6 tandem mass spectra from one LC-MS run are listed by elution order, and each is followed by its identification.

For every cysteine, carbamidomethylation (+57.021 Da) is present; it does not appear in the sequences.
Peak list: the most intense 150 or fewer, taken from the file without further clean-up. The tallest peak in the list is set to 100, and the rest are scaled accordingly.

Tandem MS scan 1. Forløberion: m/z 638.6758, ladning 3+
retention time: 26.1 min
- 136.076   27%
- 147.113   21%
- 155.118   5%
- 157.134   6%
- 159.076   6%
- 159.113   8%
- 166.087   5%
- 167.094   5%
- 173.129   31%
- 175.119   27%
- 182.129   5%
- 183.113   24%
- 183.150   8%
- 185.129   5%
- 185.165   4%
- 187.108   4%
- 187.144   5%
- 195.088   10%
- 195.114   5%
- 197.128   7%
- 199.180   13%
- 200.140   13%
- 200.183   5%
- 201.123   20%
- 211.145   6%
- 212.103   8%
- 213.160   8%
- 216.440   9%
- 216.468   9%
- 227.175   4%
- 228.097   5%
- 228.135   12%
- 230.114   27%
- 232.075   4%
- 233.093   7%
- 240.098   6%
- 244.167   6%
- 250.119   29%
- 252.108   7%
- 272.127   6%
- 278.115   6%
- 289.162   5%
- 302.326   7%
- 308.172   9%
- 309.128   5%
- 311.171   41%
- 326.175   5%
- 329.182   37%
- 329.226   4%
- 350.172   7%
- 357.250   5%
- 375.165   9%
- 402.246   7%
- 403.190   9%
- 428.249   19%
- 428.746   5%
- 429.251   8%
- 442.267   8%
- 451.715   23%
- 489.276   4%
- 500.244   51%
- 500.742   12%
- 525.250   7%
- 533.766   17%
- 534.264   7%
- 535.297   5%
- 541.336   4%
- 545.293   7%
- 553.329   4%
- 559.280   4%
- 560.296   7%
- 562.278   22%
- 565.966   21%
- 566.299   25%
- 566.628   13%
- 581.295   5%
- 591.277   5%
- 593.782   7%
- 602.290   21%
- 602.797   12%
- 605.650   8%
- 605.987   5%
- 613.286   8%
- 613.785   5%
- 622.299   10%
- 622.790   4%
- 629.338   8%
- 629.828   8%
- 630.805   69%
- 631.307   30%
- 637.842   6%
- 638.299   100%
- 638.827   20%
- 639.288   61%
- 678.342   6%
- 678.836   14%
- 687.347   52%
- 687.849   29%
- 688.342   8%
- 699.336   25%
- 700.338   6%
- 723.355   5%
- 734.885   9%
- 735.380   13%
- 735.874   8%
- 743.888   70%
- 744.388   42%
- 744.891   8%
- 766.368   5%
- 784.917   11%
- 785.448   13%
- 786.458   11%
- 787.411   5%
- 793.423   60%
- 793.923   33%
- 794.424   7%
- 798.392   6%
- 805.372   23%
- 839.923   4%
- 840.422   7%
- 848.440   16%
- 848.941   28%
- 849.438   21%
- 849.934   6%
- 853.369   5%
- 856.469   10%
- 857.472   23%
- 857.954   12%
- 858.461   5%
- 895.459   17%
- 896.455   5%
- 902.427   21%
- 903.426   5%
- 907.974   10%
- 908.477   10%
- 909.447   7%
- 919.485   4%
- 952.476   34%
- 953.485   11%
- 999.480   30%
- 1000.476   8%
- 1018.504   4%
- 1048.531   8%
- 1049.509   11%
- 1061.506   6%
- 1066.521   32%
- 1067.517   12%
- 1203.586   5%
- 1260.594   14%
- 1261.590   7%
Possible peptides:
  VTQVLIGHNGPVHCINR (very strong)
Modified residues: only the fixed ones
Calculated mass: 1913.0054 Da
Explained intensity: 55%
What each peak is: 175.119 (y1) | 289.162 (y2) | 402.246 (y3) | 562.278 (y4) | 699.336 (y5) | 350.172 (y5^2) | 895.459 (y7) | 952.476 (y8) | 1066.521 (y9) | 533.766 (y9^2) | 1203.586 (y10) | 602.290 (y10^2) | 1260.594 (y11) | 630.805 (y11^2) | 687.347 (y12^2) | 743.888 (y13^2) | 793.423 (y14^2) | 907.974 (y16^2) | 605.650 (y16^3) | 201.123 (b2) | 329.182 (b3) | 428.249 (b4) | 541.336 (b5) | 525.250 (y9-NH3^2) | 593.782 (y10-NH3^2) | 622.299 (y11-NH3^2) | 678.836 (y12-NH3^2) | 735.380 (y13-NH3^2) | 784.917 (y14-NH3^2) | 848.941 (y15-NH3^2) | 183.113 (b2-H2O) | 311.171 (b3-H2O) | 173.129 (a2) | 167.094 (GH-CO internal) | 185.165 (VL-CO internal) | 195.088 (GH internal) | 197.128 (PV internal) | 199.180 (LI-CO internal) | 200.140 (QV-CO internal) | 212.103 (TQ-H2O internal) | 213.160 (VL internal) | 227.175 (LI internal) | 228.135 (QV internal) | 230.114 (TQ internal) | 252.108 (HN internal) | 308.172 (IGH internal) | 309.128 (GHN internal) | 442.267 (TQVL internal) | 429.251 (b4 iso1) | 534.264 (y9^2 iso1) | 602.797 (y10^2 iso1) | 605.987 (y16^3 iso1) | 631.307 (y11^2 iso1) | 687.849 (y12^2 iso1) | 700.338 (y5 iso1) | 744.388 (y13^2 iso1) | 744.891 (y13^2 iso2) | 793.923 (y14^2 iso1) | 794.424 (y14^2 iso2) | 849.438 (y15-NH3^2 iso1) | 849.934 (y15-NH3^2 iso2) | 896.455 (y7 iso1) | 908.477 (y16^2 iso1) | 953.485 (y8 iso1) | 1067.517 (y9 iso1) | 1261.590 (y11 iso1)

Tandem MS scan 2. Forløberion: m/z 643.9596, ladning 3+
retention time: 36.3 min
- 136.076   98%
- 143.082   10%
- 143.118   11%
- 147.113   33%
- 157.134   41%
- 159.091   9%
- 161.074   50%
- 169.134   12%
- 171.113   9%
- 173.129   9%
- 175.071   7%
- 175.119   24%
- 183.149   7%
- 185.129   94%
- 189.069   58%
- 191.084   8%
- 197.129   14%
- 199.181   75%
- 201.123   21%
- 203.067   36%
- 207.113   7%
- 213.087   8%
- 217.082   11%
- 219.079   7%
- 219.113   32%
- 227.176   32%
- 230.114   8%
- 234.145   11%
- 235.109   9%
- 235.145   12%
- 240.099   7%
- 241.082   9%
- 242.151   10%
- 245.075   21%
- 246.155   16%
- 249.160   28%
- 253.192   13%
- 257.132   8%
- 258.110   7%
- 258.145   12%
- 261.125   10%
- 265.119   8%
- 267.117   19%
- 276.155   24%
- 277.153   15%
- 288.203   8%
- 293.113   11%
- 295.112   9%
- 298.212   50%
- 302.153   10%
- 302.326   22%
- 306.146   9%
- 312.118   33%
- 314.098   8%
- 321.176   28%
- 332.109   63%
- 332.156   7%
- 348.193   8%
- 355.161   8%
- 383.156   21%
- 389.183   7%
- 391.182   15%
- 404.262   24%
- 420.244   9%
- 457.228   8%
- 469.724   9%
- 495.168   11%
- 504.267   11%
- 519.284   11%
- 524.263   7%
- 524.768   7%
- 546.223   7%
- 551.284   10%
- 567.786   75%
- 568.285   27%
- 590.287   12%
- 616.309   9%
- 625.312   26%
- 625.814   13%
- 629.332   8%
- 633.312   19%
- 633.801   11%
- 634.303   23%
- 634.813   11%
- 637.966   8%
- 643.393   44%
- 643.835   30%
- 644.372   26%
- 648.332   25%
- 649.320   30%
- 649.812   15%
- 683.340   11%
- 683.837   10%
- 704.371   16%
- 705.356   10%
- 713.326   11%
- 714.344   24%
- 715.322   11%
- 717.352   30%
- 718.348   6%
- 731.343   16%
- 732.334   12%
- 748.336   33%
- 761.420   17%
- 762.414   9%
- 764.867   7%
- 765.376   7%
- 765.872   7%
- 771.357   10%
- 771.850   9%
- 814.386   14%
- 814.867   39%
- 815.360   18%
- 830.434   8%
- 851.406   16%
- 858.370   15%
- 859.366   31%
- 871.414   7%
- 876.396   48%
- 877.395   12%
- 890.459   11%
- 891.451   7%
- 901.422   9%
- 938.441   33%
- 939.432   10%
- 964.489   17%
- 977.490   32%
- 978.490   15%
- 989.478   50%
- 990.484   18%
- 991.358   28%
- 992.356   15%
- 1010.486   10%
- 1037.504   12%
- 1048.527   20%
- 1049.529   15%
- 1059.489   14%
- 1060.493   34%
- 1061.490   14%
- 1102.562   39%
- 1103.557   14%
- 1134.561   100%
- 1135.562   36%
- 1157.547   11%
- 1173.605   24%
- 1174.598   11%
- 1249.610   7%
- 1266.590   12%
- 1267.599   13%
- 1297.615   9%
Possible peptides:
  GMISDEYPVSHYMVSSK (very strong)
Modified residues: none
Calculated mass: 1928.8648 Da
Explained intensity: 29%
What each peak is: 147.113 (y1) | 234.145 (y2) | 321.176 (y3) | 420.244 (y4) | 551.284 (y5) | 714.344 (y6) | 851.406 (y7) | 938.441 (y8) | 469.724 (y8^2) | 1037.504 (y9) | 1134.561 (y10) | 567.786 (y10^2) | 1297.615 (y11) | 649.320 (y11^2) | 771.357 (y13^2) | 814.867 (y14^2) | 871.414 (y15^2) | 189.069 (b2) | 302.153 (b3) | 389.183 (b4) | 161.074 (a2) | 637.966 (p-H2O^3) | 314.098 (SDE-H2O internal) | 332.109 (SDE internal) | 715.322 (PVSHYM internal) | 136.076 (imm Y) | 568.285 (y10^2 iso1) | 1135.562 (y10 iso1)
Looks chimeric with: IALLQDEIDEK (2+, m/z 643.85): 185.129 (b2) | 276.155 (y2) | 298.212 (b3) | 391.182 (y3) | 504.267 (y4) | 633.312 (y5) | 748.336 (y6) | 876.396 (y7) | 989.478 (y8) | 1102.562 (y9) | 1173.605 (y10)

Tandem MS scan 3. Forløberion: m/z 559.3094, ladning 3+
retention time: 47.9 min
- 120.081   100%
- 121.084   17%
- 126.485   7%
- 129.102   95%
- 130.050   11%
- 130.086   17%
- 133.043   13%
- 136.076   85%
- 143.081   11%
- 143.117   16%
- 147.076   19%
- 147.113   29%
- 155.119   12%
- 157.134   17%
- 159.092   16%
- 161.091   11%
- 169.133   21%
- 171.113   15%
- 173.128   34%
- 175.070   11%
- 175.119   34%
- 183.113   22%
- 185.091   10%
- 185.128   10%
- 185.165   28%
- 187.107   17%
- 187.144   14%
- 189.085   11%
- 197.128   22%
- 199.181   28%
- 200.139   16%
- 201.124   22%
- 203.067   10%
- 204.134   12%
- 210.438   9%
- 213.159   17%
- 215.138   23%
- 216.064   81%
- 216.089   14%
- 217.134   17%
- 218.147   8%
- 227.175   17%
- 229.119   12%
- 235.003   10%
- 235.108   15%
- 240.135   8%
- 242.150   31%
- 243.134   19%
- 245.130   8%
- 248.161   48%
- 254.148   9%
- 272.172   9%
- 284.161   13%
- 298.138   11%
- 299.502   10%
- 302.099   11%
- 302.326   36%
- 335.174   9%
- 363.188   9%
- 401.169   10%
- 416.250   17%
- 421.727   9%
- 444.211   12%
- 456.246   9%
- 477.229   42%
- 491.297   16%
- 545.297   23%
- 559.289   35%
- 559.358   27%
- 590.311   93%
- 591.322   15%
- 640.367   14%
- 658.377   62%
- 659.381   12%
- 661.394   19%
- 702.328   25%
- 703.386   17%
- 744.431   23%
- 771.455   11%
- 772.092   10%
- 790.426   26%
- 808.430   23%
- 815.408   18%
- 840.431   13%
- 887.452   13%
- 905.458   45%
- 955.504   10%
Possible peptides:
  SSKLELIDSILNDTK (very strong)
Modified residues: none
Calculated mass: 1674.9040 Da
Explained intensity: 34%
What each peak is: 147.113 (y1) | 248.161 (y2) | 363.188 (y3) | 477.229 (y4) | 590.311 (y5) | 703.386 (y6) | 790.426 (y7) | 905.458 (y8) | 175.070 (b2) | 416.250 (b4) | 545.297 (b5) | 658.377 (b6) | 771.455 (b7) | 129.102 (y1-H2O) | 130.086 (y1-NH3) | 887.452 (y8-H2O) | 143.081 (b3-H2O^2) | 640.367 (b6-H2O) | 955.504 (b9-H2O) | 147.076 (a2) | 444.211 (LNDT internal) | 456.246 (ILND internal) | 659.381 (b6 iso1)

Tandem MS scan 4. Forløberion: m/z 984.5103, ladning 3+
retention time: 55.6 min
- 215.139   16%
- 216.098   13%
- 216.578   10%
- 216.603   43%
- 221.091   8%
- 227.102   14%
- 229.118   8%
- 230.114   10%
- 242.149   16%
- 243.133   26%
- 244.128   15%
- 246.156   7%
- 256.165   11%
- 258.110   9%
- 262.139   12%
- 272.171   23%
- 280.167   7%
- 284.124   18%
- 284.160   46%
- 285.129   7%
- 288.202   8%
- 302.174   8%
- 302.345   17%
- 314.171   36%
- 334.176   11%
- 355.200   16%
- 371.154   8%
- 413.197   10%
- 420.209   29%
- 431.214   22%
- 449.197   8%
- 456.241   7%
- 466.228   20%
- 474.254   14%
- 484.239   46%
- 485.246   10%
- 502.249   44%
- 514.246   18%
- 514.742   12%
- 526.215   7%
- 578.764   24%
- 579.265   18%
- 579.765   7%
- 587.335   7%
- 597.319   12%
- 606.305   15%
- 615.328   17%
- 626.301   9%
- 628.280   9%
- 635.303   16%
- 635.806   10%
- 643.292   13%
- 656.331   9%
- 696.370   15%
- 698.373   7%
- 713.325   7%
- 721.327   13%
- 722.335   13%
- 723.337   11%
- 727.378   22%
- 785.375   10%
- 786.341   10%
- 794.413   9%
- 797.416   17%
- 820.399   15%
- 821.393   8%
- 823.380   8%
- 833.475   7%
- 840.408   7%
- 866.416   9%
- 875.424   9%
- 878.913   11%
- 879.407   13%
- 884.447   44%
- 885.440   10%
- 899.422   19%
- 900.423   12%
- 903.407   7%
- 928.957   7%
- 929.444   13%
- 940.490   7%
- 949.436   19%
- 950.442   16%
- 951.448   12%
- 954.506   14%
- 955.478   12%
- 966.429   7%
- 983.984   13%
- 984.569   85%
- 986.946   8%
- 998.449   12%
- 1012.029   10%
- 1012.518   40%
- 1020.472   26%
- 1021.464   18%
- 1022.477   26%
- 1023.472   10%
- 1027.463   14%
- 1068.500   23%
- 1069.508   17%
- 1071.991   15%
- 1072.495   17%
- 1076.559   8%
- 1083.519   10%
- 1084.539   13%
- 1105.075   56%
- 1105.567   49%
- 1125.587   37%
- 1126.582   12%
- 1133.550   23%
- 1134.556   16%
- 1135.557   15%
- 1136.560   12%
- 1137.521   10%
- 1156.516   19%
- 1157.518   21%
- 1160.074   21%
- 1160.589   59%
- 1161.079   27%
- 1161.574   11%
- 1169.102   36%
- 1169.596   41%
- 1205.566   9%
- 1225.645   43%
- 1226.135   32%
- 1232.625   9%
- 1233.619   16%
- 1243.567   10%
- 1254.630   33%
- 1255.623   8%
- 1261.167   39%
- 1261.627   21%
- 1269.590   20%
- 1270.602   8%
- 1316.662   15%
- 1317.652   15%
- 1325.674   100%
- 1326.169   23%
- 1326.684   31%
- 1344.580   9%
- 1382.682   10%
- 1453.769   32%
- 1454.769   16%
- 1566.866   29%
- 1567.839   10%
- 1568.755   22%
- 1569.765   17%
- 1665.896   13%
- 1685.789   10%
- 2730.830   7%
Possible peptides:
  STIEAIQGEDLEVLKAELQSTGSYTLR (very strong)
Modified residues: none
Calculated mass: 2950.5135 Da
Explained intensity: 46%
What each peak is: 288.202 (y2) | 696.370 (y6) | 797.416 (y7) | 884.447 (y8) | 1012.518 (y9) | 1125.587 (y10) | 1254.630 (y11) | 1325.674 (y12) | 1453.769 (y13) | 727.378 (y13^2) | 1566.866 (y14) | 1665.896 (y15) | 833.475 (y15^2) | 1012.029 (y18^2) | 1076.559 (y19^2) | 1105.075 (y20^2) | 1169.102 (y21^2) | 1225.645 (y22^2) | 1261.167 (y23^2) | 302.174 (b3) | 431.214 (b4) | 502.249 (b5) | 615.328 (b6) | 929.444 (b9) | 1160.074 (y21-H2O^2) | 1160.589 (y21-NH3^2) | 1316.662 (y24-H2O^2) | 284.160 (b3-H2O) | 413.197 (b4-H2O) | 484.239 (b5-H2O) | 597.319 (b6-H2O) | 1027.463 (b10-NH3) | 1269.590 (b12-NH3) | 474.254 (a5) | 215.139 (TI internal) | 216.098 (QS internal) | 229.118 (DL internal) | 242.149 (IQ internal) | 243.133 (IE internal) | 314.171 (IEA internal) | 485.246 (b5-H2O iso1) | 1105.567 (y20^2 iso1) | 1126.582 (y10 iso1) | 1169.596 (y21^2 iso1) | 1255.623 (y11 iso1) | 1270.602 (b12-NH3 iso1) | 1326.684 (y12 iso1) | 1454.769 (y13 iso1)

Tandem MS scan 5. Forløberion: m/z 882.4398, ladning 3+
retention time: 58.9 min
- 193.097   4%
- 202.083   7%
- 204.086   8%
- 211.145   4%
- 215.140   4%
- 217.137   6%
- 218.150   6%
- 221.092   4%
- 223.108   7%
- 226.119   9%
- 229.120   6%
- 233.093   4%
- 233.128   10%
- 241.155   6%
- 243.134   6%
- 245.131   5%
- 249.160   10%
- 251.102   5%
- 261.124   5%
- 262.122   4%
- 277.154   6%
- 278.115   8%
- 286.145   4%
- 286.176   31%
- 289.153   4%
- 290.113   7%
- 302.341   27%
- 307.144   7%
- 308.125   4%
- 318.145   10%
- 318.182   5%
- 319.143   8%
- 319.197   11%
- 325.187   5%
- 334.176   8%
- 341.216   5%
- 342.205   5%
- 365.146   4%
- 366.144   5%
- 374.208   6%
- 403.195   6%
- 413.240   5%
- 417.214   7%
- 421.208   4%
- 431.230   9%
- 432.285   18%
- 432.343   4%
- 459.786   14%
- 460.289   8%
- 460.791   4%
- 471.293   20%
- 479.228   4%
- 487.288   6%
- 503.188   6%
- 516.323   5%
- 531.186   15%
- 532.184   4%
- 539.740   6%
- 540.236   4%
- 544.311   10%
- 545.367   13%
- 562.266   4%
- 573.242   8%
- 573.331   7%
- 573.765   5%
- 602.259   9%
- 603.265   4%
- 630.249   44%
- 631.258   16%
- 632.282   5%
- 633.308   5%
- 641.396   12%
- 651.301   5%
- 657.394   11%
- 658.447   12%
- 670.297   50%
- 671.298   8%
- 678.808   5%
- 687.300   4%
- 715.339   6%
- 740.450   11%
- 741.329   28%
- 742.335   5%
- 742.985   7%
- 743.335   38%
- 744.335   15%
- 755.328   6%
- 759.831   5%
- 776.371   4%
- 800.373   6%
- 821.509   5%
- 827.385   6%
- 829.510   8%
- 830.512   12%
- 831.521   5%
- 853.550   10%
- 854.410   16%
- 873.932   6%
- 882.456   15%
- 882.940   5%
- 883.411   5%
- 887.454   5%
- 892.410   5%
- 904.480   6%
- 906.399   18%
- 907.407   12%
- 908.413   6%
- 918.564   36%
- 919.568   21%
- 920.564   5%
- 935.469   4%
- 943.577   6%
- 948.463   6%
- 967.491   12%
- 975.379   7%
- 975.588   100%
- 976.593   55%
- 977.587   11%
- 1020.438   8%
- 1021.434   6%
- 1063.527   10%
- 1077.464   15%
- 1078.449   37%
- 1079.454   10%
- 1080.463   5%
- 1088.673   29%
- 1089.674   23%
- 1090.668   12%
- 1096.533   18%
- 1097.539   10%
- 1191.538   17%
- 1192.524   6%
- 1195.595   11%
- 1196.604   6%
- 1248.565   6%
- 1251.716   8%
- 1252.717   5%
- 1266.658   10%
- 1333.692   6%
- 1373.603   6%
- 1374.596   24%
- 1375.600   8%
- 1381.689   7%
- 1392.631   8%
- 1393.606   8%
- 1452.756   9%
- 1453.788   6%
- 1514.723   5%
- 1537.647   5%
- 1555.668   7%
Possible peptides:
  TALMYAVLESNADAVELLAPHECK (very strong)
Modified residues: only the fixed ones
Calculated mass: 2644.2877 Da
Explained intensity: 18%
What each peak is: 307.144 (y2) | 573.242 (y4) | 670.297 (y5) | 741.329 (y6) | 854.410 (y7) | 967.491 (y8) | 1096.533 (y9) | 1195.595 (y10) | 1266.658 (y11) | 1381.689 (y12) | 827.385 (y15^2) | 948.463 (y17^2) | 286.176 (b3) | 417.214 (b4) | 651.301 (b6) | 290.113 (y2-NH3) | 278.115 (y4-H2O^2) | 562.266 (b5-H2O) | 633.308 (b6-H2O) | 671.298 (y5 iso1) | 742.335 (y6 iso1) | 1097.539 (y9 iso1) | 1196.604 (y10 iso1)
Looks chimeric with: DYDHVIYNGIGGSYLGPYLLLTAK (3+, m/z 881.45): 218.150 (y2) | 319.197 (y3) | 630.249 (b5) | 658.447 (y6) | 743.335 (b6) | 821.509 (y7) | 906.399 (b7) | 918.564 (y8) | 975.588 (y9) | 1020.438 (b8)

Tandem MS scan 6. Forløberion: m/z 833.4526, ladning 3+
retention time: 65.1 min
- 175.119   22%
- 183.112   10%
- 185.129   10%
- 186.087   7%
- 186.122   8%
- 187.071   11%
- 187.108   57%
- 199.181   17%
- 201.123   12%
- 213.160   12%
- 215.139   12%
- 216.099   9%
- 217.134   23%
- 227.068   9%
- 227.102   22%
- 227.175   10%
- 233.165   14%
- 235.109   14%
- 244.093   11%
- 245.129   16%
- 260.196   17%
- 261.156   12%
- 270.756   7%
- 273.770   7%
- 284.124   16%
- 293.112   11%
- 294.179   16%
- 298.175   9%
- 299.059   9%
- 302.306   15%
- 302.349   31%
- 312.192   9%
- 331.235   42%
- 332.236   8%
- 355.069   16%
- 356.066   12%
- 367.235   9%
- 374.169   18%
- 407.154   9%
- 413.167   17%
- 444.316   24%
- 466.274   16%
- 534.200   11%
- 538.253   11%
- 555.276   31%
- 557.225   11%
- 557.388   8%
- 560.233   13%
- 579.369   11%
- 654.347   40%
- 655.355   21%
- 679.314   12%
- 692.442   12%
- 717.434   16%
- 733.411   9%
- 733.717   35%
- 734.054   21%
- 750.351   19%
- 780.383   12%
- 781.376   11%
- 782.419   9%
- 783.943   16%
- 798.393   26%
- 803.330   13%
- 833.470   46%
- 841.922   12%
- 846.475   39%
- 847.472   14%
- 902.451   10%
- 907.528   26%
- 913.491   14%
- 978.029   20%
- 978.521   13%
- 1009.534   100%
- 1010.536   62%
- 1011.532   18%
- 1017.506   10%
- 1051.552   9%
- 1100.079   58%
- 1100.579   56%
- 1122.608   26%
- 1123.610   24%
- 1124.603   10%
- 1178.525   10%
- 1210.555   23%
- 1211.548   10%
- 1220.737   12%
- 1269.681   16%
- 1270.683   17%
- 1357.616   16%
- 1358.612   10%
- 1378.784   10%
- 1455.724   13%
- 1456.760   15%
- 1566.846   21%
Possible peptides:
  SVIPFECVTSASSILSQILYKR (very strong)
Modified residues: only the fixed ones
Calculated mass: 2497.3250 Da
Explained intensity: 25%
Protein: Phosphorylase B kinase gamma catalytic chain (QR46_2845, A0A132NT11)
What each peak is: 175.119 (y1) | 466.274 (y3) | 579.369 (y4) | 692.442 (y5) | 907.528 (y7) | 1220.737 (y10) | 1378.784 (y12) | 733.411 (y13^2) | 783.943 (y14^2) | 913.491 (y16^2) | 978.029 (y17^2) | 1051.552 (y18^2) | 1100.079 (y19^2) | 733.717 (y19^3) | 187.108 (b2) | 374.169 (PFE internal) | 534.200 (PFEC internal) | 734.054 (y19^3 iso1) | 1100.579 (y19^2 iso1)

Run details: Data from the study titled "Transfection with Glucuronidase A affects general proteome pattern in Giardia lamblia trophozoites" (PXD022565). Source organism: Giardia duodenalis assemblage B. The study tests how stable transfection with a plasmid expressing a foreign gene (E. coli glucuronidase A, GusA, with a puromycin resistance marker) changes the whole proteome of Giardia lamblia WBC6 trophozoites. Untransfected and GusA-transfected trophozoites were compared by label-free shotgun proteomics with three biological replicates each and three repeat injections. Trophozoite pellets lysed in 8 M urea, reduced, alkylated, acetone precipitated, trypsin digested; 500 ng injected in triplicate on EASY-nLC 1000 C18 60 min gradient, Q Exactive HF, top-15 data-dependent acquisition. Conditions of this sample: strain: WBC6; material: trophozoites; genotype: wild type (untransfected); medium: modified TYI-S-33. The protease used was trypsin. The instrument was Q Exactive HF, and the fragmentation method was HCD.